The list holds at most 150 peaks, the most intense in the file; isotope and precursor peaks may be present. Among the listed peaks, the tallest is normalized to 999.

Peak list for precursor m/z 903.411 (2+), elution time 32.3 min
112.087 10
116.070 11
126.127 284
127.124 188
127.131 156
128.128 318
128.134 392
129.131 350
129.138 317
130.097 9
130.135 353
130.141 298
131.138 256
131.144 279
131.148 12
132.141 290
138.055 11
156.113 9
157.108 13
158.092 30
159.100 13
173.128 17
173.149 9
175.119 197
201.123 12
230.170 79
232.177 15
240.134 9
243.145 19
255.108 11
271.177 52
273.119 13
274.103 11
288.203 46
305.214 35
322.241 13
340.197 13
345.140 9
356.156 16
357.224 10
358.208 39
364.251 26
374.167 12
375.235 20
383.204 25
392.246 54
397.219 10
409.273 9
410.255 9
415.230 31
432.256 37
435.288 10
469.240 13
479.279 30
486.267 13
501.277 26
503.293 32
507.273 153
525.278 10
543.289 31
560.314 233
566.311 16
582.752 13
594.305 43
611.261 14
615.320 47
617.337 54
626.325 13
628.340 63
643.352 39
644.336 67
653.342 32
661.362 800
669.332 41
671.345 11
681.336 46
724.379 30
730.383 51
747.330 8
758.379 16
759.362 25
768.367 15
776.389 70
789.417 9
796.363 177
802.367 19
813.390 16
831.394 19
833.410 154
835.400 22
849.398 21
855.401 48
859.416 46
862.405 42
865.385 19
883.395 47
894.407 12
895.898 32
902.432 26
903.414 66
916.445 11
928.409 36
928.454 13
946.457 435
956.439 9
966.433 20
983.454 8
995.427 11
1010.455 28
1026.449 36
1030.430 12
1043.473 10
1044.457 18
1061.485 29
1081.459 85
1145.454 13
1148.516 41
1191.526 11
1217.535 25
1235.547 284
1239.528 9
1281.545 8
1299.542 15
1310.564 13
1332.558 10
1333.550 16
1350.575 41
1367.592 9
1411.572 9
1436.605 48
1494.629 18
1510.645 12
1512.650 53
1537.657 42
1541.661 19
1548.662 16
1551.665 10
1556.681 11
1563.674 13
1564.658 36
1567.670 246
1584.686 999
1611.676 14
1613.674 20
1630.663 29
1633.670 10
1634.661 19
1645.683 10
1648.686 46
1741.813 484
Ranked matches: {"[TMTpro]-SDSSDSM[Oxidation]DTGAGSIR": "firm"}
Formula: C63[13C]7H117N19[15N]2O32S
Calculated monoisotopic mass: 1804.8070 Da
Intensity explained: 67%
Backbone bonds with an ion: 14 of 14
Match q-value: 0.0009
Observed mass: 1804.807 Da
Annotated peaks:
m/z 175.119: y1 +R
m/z 288.203: y2 +I
m/z 375.235: y3 +S
m/z 432.256: y4 +G
m/z 503.293: y5 +A
m/z 560.314: y6 +G
m/z 661.362: y7 +T
m/z 776.389: y8 +D
m/z 1010.455: y10 +SM[Oxidation]
m/z 1299.542: y13 +SSD
m/z 392.246: b1 +[TMTpro]-S
m/z 507.273: b2 +D
m/z 594.305: b3 +S
m/z 681.336: b4 +S
m/z 796.363: b5 +D
m/z 883.395: b6 +S
m/z 1030.430: b7 +M[Oxidation]
m/z 1145.454: b8 +D
m/z 157.108: y1-H2O
m/z 158.092: y1-NH3
m/z 271.177: y2-NH3
m/z 357.224: y3-H2O
m/z 358.208: y3-NH3
m/z 415.230: y4-NH3
m/z 486.267: y5-NH3
m/z 543.289: y6-NH3
m/z 643.352: y7-H2O
m/z 644.336: y7-NH3
m/z 758.379: y8-H2O
m/z 759.362: y8-NH3
m/z 946.457: y10-CH4SO
m/z 1061.485: y11-CH4SO
m/z 1148.516: y12-CH4SO
m/z 1235.547: y13-CH4SO
m/z 1281.545: y13-H2O
m/z 1350.575: y14-CH4SO
m/z 865.385: b6-H2O
m/z 966.433: b7-CH4SO
m/z 1081.459: b8-CH4SO
m/z 1239.528: b10-CH4SO
m/z 1310.564: b11-CH4SO
m/z 1367.592: b12-CH4SO
m/z 364.251: a1
m/z 479.279: a2
m/z 566.311: a3
m/z 653.342: a4
m/z 768.367: a5
m/z 855.401: a6
m/z 894.407: parent-H2O++
m/z 903.414: parent++
m/z 273.119: int GAGS
m/z 274.103: int DTG
m/z 345.140: int DTGA
m/z 112.087: imm R-NH3
m/z 305.214: cleaved tag
m/z 126.127: reporter ion
m/z 127.124: reporter ion
m/z 127.131: reporter ion
m/z 128.128: reporter ion
m/z 128.134: reporter ion
m/z 129.131: reporter ion
m/z 129.138: reporter ion
m/z 130.135: reporter ion
m/z 130.141: reporter ion
m/z 131.138: reporter ion
m/z 131.144: reporter ion
m/z 131.148: reporter ion
m/z 132.141: reporter ion

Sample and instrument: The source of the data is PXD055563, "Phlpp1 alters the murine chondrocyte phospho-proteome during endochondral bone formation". Sampled organism(s): Mus musculus. Experimental condition: material: chondrocytes; extract: total protein (unenriched); fraction: 05. Protease used: trypsin. Analysis was carried out on Orbitrap Fusion Lumos.